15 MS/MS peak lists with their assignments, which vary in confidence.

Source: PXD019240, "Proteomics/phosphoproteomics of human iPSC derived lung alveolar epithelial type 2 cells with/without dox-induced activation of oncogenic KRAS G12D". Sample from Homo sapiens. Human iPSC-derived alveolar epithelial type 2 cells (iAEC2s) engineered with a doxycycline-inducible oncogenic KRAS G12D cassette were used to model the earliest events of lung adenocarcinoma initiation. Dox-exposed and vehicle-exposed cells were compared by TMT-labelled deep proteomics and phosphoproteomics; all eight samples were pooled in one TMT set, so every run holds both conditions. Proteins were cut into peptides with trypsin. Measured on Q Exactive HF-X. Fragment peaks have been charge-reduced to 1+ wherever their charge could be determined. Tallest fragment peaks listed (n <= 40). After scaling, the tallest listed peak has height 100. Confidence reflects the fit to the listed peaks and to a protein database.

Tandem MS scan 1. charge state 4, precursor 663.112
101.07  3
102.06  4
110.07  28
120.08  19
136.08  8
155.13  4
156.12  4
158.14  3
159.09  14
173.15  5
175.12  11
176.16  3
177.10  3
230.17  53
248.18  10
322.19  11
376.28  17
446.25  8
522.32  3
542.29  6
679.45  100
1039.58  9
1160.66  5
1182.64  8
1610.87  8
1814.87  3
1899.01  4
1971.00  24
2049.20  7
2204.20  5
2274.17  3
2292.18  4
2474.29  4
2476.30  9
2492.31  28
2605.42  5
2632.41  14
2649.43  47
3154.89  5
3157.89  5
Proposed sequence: (tmt)-TDLEK(tmt)DIISDTSGDFRK(tmt) + a sodium ion in place of a proton (+21.982 Da) (site open) (confidence 0.40); else something else (confidence 0.60)
Identified fragments: y1 376.28 | y3 679.45 | y7 1039.58 | y15 2204.20 | b2 446.25 | b6 1182.64 | b10 1610.87 | b14 1971.00 | b16 2274.17 | precursor 2649.43 | imm E 102.06 | imm F 120.08 | intact tag 230.17

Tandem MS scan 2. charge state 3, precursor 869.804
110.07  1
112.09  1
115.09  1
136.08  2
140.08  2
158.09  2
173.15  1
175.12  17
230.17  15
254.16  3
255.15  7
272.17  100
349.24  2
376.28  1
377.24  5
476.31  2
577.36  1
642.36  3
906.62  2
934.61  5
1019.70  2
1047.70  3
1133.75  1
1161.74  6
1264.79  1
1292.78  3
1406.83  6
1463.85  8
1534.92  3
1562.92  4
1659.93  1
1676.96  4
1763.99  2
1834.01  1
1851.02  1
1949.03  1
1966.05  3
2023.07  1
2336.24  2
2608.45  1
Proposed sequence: (tmt)-FVTK(tmt)INMNGVNSSN(deam)GVVDPR (confidence 0.98)
Formula: C107[13C]8H189N29[15N]2O35S | Calculated monoisotopic mass: 2606.3892 Da | Share of listed intensity explained: 96% | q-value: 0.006 | Taxon: Homo sapiens | Order taken from the database: V16-D18
Identified fragments: y1 175.12 | y2 272.17 | y6 642.36 | b1 377.24 | b2 476.31 | b3 577.36 | b4 934.61 | b5 1047.70 | b6 1161.74 | b7 1292.78 | b8 1406.83 | b9 1463.85 | b10 1562.92 | b11 1676.96 | b12 1763.99 | b13 1851.02 | b14 1966.05 | b15 2023.07 | b18 2336.24 | y1-NH3 158.09 | y2-H2O 254.16 | y2-NH3 255.15 | b11-NH3 1659.93 | b13-NH3 1834.01 | b14-NH3 1949.03 | a1 349.24 | a4 906.62 | a5 1019.70 | a6 1133.75 | a7 1264.79 | a10 1534.92 | imm R-NH3 112.09 | intact tag 230.17

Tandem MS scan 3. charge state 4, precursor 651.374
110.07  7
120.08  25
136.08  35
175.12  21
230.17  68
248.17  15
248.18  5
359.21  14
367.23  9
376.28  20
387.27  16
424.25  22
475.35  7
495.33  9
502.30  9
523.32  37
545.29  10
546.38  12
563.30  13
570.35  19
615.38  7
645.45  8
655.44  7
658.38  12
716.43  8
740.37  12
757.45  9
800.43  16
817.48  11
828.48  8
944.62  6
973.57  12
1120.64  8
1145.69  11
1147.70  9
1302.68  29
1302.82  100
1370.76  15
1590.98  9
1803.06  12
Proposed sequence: (tmt)-HGVYNPN(deam)K(tmt)IFGVTTLDIVR (confidence 0.95)
Formula: C114[13C]8H194N28[15N]2O32 | Calculated monoisotopic mass: 2601.4685 Da | Share of listed intensity explained: 53% | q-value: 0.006 | Taxon: Homo sapiens | Order taken from the database: Y4-N5, P6-N7, K8-I9, G11-V12, I17-V18
Identified fragments: y1 175.12 | y3 387.27 | y4 502.30 | y5 615.38 | y6 716.43 | y7 817.48 | y9 973.57 | y10 1120.64 | y12 1590.98 | y14 1803.06 | b1 367.23 | b2 424.25 | b3 523.32 | b5 800.43 | a3 495.33 | int(PN(deam)K(tmt)) 570.35 | imm H 110.07 | imm F 120.08 | imm Y 136.08 | intact tag 230.17

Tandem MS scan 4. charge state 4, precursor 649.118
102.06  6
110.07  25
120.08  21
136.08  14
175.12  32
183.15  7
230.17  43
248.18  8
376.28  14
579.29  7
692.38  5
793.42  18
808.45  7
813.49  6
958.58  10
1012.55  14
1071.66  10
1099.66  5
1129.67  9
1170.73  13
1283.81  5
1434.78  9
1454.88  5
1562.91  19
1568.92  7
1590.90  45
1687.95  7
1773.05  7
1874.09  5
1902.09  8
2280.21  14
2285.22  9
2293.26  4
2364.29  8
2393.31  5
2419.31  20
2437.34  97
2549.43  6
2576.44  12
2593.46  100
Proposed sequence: unknown

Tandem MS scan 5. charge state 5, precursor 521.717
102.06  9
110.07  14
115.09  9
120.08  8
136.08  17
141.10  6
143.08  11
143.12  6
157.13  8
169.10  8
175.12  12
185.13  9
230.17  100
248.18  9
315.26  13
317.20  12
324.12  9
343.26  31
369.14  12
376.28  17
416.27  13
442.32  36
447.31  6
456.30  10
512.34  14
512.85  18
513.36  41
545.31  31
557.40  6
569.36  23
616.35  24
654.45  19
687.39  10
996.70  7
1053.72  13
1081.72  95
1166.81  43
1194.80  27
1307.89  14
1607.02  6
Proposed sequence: (tmt)-IVAPGK(tmt)GILAADESVGSMAK(tmt) picked at isotope +3 (confidence 0.90)
Formula: C107[13C]12H204N25[15N]3O33S | Calculated monoisotopic mass: 2600.5180 Da | Share of listed intensity explained: 73% | Taxon: Homo sapiens | Order taken from the database: P4-K6, A10-M18
Identified fragments: y1 376.28 | y2 447.31 | b1 343.26 | b2 442.32 | b3 513.36 | b6²⁺ 512.85 | b7 1081.72 | b8 1194.80 | b9 1307.89 | b9²⁺ 654.45 | a1 315.26 | a7 1053.72 | a8 1166.81 | int(AA-CO) 115.09 | int(AP-CO) 141.10 | int(AA) 143.08 | int(LA-CO) 157.13 | int(AP) 169.10 | int(LA) 185.13 | int(PGK(tmt)) 512.34 | int(PGK(tmt)G) 569.36 | imm E 102.06 | intact tag 230.17

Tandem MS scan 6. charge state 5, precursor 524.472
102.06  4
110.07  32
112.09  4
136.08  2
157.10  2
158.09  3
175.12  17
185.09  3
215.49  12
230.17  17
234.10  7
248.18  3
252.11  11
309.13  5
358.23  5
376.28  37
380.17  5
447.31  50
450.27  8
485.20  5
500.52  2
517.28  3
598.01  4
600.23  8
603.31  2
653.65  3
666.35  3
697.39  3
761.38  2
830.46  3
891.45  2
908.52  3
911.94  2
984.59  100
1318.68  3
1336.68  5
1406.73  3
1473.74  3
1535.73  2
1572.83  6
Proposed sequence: GGHGAASPSEK(tmt)GAHPSGGADDVAK(tmt) (confidence 0.90)
Formula: C104[13C]8H178N32[15N]2O38 | Calculated monoisotopic mass: 2617.3250 Da | Share of listed intensity explained: 46% | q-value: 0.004 | Taxon: Homo sapiens | Order taken from the database: G1-H3, A6-A13, P15-V22
Identified fragments: y1 376.28 | y2 447.31 | b3 252.11 | b4 309.13 | b5 380.17 | b13 1336.68 | b14 1473.74 | b3-H2O 234.10 | b13-H2O 1318.68 | int(PSGGAD) 485.20 | imm E 102.06 | imm H 110.07 | intact tag 230.17

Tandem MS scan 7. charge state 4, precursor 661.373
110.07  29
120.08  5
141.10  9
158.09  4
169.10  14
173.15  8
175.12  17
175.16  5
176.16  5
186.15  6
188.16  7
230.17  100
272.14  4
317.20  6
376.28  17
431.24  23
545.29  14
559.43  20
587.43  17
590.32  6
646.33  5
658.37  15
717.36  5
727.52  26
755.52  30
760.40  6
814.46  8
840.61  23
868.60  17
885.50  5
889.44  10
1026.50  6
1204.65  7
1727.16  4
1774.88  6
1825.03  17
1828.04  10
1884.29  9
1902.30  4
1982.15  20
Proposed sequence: (tmt)-K(tmt)PALPAGTEDTAK(tmt)EDAANR (confidence 0.90)
Formula: C105[13C]12H195N28[15N]3O37 | Calculated monoisotopic mass: 2641.4644 Da | Share of listed intensity explained: 54% | Order taken from the database: P2-A3, P5-D10, T11-D15, A16-N18
Identified fragments: y1 175.12 | y4 431.24 | y9 1204.65 | y15 1774.88 | b1 587.43 | b3 755.52 | b4 868.60 | y1-NH3 158.09 | y2-NH3 272.14 | a1 559.43 | a3 727.52 | a4 840.61 | intact tag 230.17

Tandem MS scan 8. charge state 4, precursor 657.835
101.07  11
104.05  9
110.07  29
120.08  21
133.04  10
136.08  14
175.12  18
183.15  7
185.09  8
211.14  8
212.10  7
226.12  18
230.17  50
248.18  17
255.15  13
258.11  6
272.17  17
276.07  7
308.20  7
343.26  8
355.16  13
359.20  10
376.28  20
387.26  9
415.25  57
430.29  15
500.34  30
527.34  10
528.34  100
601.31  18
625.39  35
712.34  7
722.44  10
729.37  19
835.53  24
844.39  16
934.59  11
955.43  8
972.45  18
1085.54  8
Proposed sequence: (tmt)-GQIPPLVTTDC(cam)MIQDQGNASPR picked at isotope +1 (confidence 0.99)
Formula: C107[13C]4H184N31[15N]O37S2 | Calculated monoisotopic mass: 2626.3046 Da | Share of listed intensity explained: 75% | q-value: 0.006 | Taxon: Homo sapiens | Order taken from the database: G1-Q2, T8-M12, G17-A19
Identified fragments: y1 175.12 | y2 272.17 | y3 359.20 | y6 601.31 | y7 729.37 | y8 844.39 | y9 972.45 | y10 1085.54 | b2 415.25 | b3 528.34 | b4 625.39 | b5 722.44 | b6 835.53 | b7 934.59 | y2-NH3 255.15 | y7-NH3 712.34 | y9-NH3 955.43 | a2 387.26 | a3 500.34 | int(IP-CO) 183.15 | int(SP) 185.09 | int(IP) 211.14 | int(DC(cam)) 276.07 | int(IPP) 308.20 | imm Q 101.07 | imm M 104.05 | imm C(cam) 133.04 | intact tag 230.17

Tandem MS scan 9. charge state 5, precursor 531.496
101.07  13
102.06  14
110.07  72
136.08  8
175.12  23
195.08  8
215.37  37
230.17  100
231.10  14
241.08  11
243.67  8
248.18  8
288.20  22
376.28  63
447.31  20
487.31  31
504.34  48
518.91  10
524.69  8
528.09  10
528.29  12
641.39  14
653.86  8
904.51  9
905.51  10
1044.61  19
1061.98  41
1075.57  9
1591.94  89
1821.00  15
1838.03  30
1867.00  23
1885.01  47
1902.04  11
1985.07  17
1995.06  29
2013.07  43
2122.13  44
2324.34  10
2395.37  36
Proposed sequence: EEAEK(tmt)PEREAK(tmt)EQHQK(tmt) (confidence 0.90)
Formula: C105[13C]12H192N29[15N]3O37 | Calculated monoisotopic mass: 2652.4440 Da | Share of listed intensity explained: 63% | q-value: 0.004 | Taxon: Homo sapiens | Order taken from the database: E4-K5, P6-E12
Identified fragments: y1 376.28 | y2 504.34 | y3 641.39 | y11 1838.03 | y13 2324.34 | y14 2395.37 | b12 1885.01 | b13 2013.07 | b14²⁺ 1075.57 | y2-NH3 487.31 | y11-NH3 1821.00 | b2-H2O 241.08 | b12-H2O 1867.00 | b13-H2O 1995.06 | a1 102.06 | a2 231.10 | a13 1985.07 | precursor-NH3⁵⁺ 528.09 | imm Q 101.07 | imm H 110.07 | intact tag 230.17 | precursor-NH3⁵⁺ 13C 528.29

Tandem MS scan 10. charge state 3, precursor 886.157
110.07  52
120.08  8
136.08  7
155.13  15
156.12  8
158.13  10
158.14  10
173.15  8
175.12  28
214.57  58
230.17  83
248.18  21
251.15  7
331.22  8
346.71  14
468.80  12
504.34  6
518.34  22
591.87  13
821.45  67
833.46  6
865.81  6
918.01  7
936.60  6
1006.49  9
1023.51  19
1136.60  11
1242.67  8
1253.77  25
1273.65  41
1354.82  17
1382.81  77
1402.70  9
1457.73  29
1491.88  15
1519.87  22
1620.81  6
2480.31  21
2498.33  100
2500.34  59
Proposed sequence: (tmt)-TFK(tmt)TVFAEHISDEC(cam)K(tmt)R picked at isotope +1 (confidence 0.99)
Formula: C110[13C]12H194N27[15N]3O33S | Calculated monoisotopic mass: 2654.4459 Da | Share of listed intensity explained: 61% | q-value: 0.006 | Taxon: Homo sapiens | Order taken from the database: F2-T4, S11-D12, C14-K15
Identified fragments: y1 175.12 | y3²⁺ 346.71 | y4 821.45 | y6 1023.51 | y7 1136.60 | y8 1273.65 | y9 1402.70 | y11 1620.81 | b1 331.22 | b4 936.60 | b4²⁺ 468.80 | b5²⁺ 518.34 | b6²⁺ 591.87 | b7 1253.77 | b8 1382.81 | b9 1519.87 | b12²⁺ 918.01 | y6-NH3 1006.49 | a8 1354.82 | a9 1491.88 | int(HI) 251.15 | imm H 110.07 | imm F 120.08 | intact tag 230.17

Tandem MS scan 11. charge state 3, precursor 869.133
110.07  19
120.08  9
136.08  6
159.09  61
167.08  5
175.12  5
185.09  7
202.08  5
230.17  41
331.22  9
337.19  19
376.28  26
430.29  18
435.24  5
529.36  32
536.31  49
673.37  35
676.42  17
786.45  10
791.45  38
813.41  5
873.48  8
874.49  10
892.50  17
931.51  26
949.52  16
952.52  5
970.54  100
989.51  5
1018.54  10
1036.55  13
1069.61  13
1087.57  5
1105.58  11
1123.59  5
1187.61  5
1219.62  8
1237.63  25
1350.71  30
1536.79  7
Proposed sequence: (tmt)-TVVFDTGSSNLWVPSIHC(cam)K(tmt) (confidence 0.99)
Formula: C112[13C]8H187N27[15N]2O33S | Calculated monoisotopic mass: 2604.3776 Da | Share of listed intensity explained: 96% | Taxon: Homo sapiens | Order taken from the database: none
Identified fragments: y1 376.28 | y2 536.31 | y3 673.37 | y3²⁺ 337.19 | y4 786.45 | y5 873.48 | y6 970.54 | y7 1069.61 | b1 331.22 | b2 430.29 | b3 529.36 | b4 676.42 | b5 791.45 | b6 892.50 | b7 949.52 | b8 1036.55 | b9 1123.59 | b10 1237.63 | b11 1350.71 | b12 1536.79 | y6-H2O 952.52 | b6-H2O 874.49 | b7-H2O 931.51 | b8-H2O 1018.54 | b9-H2O 1105.58 | b10-H2O 1219.62 | int(PS-H2O) 167.08 | int(PS) 185.09 | int(SN) 202.08 | int(PSIH) 435.24 | imm H 110.07 | imm F 120.08 | imm W 159.09 | intact tag 230.17

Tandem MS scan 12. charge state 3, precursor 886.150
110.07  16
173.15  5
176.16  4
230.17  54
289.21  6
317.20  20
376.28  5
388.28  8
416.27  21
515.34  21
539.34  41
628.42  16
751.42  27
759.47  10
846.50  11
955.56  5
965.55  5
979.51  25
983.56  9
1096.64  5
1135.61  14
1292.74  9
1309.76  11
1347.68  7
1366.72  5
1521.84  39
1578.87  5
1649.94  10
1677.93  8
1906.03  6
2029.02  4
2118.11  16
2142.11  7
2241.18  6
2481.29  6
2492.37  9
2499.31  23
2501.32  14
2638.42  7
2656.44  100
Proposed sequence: (tmt)-SVVLMSHLGRPDGVPMPDK(tmt)Y (confidence 0.99)
Formula: C113[13C]8H196N28[15N]2O32S2 | Calculated monoisotopic mass: 2655.4282 Da | Share of listed intensity explained: 87% | Taxon: Homo sapiens | Order taken from the database: G9-R10, P11-D12, P15-M16, P17-D18, K19-Y20
Identified fragments: y2 539.34 | y4 751.42 | y6 979.51 | y8 1135.61 | y10 1347.68 | y16 2029.02 | y17 2142.11 | y18 2241.18 | b1 317.20 | b2 416.27 | b3 515.34 | b4 628.42 | b5 759.47 | b6 846.50 | b7 983.56 | b8 1096.64 | b10 1309.76 | b12 1521.84 | b13 1578.87 | b14 1677.93 | b16 1906.03 | b18 2118.11 | b7-H2O 965.55 | b10-NH3 1292.74 | a1 289.21 | a2 388.28 | a7 955.56 | a14 1649.94 | precursor 2656.44 | imm H 110.07 | intact tag 230.17

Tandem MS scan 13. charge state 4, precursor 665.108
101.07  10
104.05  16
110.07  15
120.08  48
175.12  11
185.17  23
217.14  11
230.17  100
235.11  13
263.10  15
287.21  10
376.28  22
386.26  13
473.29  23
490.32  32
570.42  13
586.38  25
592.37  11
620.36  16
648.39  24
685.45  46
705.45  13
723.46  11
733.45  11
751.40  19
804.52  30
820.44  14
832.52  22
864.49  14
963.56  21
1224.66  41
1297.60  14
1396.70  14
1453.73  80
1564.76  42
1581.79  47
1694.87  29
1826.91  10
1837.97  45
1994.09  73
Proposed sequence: VIK(tmt)DFMIQGGDFTRGDGTGGK(tmt) (confidence 0.99)
Formula: C111[13C]8H191N29[15N]2O35S | Calculated monoisotopic mass: 2656.4049 Da | Share of listed intensity explained: 80% | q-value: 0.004 | Taxon: Homo sapiens | Order taken from the database: V1-K3, G10-D11, F12-R14, G15-D16, G17-T18
Identified fragments: y1 376.28 | y3 490.32 | y5 648.39 | y7 820.44 | y10 1224.66 | y12 1396.70 | y13 1453.73 | y14 1581.79 | y15 1694.87 | b3 570.42 | b4 685.45 | b5 832.52 | b6 963.56 | b14 1837.97 | y3-NH3 473.29 | y14-NH3 1564.76 | a2 185.17 | a5 804.52 | int(DF-CO) 235.11 | int(DF) 263.10 | int(IK(tmt)D) 586.38 | int(K(tmt)DF) 620.36 | int(IK(tmt)DF) 733.45 | int(K(tmt)DFM) 751.40 | imm Q 101.07 | imm M 104.05 | imm F 120.08 | intact tag 230.17

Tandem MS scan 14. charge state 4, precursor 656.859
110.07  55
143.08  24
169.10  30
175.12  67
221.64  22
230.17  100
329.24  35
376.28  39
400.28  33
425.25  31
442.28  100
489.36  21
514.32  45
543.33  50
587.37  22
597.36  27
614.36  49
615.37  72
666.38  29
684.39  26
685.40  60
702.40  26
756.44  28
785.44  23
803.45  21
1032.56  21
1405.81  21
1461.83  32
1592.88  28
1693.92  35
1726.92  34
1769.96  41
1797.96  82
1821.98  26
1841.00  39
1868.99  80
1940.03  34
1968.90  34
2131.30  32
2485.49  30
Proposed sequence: (tmt)-VANTSTQTMGPR(me)PAAAAAAATPAVR (confidence 0.80); else something else (confidence 0.20)
Identified fragments: y1 175.12 | y4 442.28 | y4²⁺ 221.64 | y5 543.33 | y6 614.36 | y7 685.40 | y8 756.44 | y16 1461.83 | y17 1592.88 | y18 1693.92 | y19 1821.98 | b1 329.24 | b2 400.28 | b3 514.32 | b4 615.37 | b5 702.40 | b6 803.45 | b8 1032.56 | b15 1726.92 | b16 1797.96 | b17 1868.99 | b18 1940.03 | y4-NH3 425.25 | b4-H2O 597.36 | b5-H2O 684.39 | b6-H2O 785.44 | a4 587.37 | a16 1769.96 | a17 1841.00 | int(AA) 143.08 | int(PA) 169.10 | intact tag 230.17

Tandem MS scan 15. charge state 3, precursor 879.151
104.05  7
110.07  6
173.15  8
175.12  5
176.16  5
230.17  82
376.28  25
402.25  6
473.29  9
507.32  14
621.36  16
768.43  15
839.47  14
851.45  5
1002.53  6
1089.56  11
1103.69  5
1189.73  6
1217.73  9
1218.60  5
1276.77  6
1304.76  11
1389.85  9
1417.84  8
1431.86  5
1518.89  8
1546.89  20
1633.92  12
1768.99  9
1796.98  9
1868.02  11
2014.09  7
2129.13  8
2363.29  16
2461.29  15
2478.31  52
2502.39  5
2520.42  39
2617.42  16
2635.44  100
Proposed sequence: DK(tmt)VSSK(tmt)NSLESYAFNMK(tmt) (confidence 0.99)
Formula: C108[13C]12H194N25[15N]3O35S | Calculated monoisotopic mass: 2634.4296 Da | Share of listed intensity explained: 77% | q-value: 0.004 | Taxon: Homo sapiens | Order taken from the database: V3-K6
Identified fragments: y1 376.28 | y2 507.32 | y3 621.36 | y4 768.43 | y5 839.47 | y6 1002.53 | y7 1089.56 | y8 1218.60 | y16 2520.42 | b2 473.29 | b6 1103.69 | b7 1217.73 | b8 1304.76 | b9 1417.84 | b10 1546.89 | b11 1633.92 | b12 1796.98 | b13 1868.02 | b15 2129.13 | y16-H2O 2502.39 | a7 1189.73 | a8 1276.77 | a9 1389.85 | a10 1518.89 | a12 1768.99 | precursor 2635.44 | imm M 104.05 | intact tag 230.17